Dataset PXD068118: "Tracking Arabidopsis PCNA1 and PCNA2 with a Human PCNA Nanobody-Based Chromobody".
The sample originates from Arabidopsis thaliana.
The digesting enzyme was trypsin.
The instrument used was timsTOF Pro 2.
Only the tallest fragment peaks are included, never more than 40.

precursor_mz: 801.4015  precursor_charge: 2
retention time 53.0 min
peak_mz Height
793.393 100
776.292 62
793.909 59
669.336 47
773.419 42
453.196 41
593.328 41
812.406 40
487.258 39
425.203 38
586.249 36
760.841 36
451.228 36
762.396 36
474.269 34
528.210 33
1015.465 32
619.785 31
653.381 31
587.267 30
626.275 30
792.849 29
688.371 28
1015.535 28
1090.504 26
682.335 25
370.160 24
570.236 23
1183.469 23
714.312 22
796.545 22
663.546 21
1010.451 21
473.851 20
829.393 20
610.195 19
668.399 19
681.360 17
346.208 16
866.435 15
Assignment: N[+0.9840]KLN[+0.9840]DLEDALQQAK, 50% or something else, 50%
Observed mass: 1600.788 Da
Identified fragments: y3 346.208, y4 474.269, b5-17 570.236, b5 587.267, b6-18 682.335, y7 773.419, b7 829.393, b9 1015.465, y9 1015.535